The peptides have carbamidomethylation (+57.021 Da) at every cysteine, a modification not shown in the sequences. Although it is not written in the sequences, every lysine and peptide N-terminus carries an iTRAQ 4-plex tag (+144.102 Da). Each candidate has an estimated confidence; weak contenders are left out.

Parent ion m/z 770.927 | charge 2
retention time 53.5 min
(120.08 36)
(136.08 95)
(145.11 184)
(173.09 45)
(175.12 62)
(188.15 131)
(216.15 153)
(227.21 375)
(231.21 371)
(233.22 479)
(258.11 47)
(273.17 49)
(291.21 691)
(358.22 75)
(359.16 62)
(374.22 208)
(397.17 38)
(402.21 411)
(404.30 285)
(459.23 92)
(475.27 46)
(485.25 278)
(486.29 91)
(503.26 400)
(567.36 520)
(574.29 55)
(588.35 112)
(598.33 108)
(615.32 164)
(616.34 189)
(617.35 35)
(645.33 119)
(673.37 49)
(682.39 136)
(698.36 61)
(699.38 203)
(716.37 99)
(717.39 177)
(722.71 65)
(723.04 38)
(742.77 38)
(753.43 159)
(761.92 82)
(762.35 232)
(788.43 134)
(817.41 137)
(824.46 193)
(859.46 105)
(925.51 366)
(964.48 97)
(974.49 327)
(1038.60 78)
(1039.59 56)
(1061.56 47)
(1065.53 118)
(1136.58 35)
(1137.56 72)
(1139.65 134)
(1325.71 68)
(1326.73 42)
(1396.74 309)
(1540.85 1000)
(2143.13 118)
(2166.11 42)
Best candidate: AGETITAADYIK (99%)
Chemical formula: C63[13C]6H113N15[15N]2O22 | Calculated mass: 1539.8388 Da | Bonds covered: 11 of 11 | Observed mass: 1539.839 Da | Order not fixed by the main ion series: none
Explained peaks:
(120.08 36) unassigned
(136.08 95) Imm-Y
(145.11 184) cleaved tag
(173.09 45) internal TA
(175.12 62) unassigned
(188.15 131) a1
(216.15 153) b1
(227.21 375) unassigned
(231.21 371) unassigned
(233.22 479) unassigned
(258.11 47) internal AAD
(273.17 49) b2
(291.21 691) y1
(358.22 75) unassigned
(359.16 62) internal TAAD
(374.22 208) a3
(397.17 38) unassigned
(402.21 411) b3
(404.30 285) y2
(459.23 92) unassigned
(475.27 46) a4
(485.25 278) b4-H2O
(486.29 91) unassigned
(503.26 400) b4
(567.36 520) y3
(574.29 55) unassigned
(588.35 112) a5
(598.33 108) b5-H2O
(615.32 164) unassigned
(616.34 189) b5
(617.35 35) unassigned
(645.33 119) unassigned
(673.37 49) unassigned
(682.39 136) y4
(698.36 61) unassigned
(699.38 203) b6-H2O
(716.37 99) unassigned
(717.39 177) b6
(722.71 65) unassigned
(723.04 38) unassigned
(742.77 38) unassigned
(753.43 159) y5
(761.92 82) prec-H2O²⁺
(762.35 232) unassigned
(788.43 134) b7
(817.41 137) unassigned
(824.46 193) y6
(859.46 105) b8
(925.51 366) y7
(964.48 97) unassigned
(974.49 327) b9
(1038.60 78) y8
(1039.59 56) unassigned
(1061.56 47) unassigned
(1065.53 118) unassigned
(1136.58 35) unassigned
(1137.56 72) b10
(1139.65 134) y9
(1325.71 68) y11
(1326.73 42) unassigned
(1396.74 309) unassigned
(1540.85 1000) prec
(2143.13 118) unassigned
(2166.11 42) unassigned
Probable second peptide in the scan: AAAQEM(ox)PSETATFTAAAEQAR, 3+, precursor 771.37. Ions: y1 175.12; b3 358.22; y5 574.29; b5 615.32; y6 645.33; y7 716.37; y8 817.41; y9 964.48; y10 1065.53; y11 1136.58

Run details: Organism of origin: Neisseria gonorrhoeae. Sample conditions: material: cells; medium: GC agar; time: 20 h growth; extract: whole-cell lysate, tryptic peptides; itraq channels: reference strain ATCC 49226 (114) and three cephalosporin-resistant clinical isolates (115, 116, 117). Proteins were digested with trypsin. Source instrument: Q Exactive.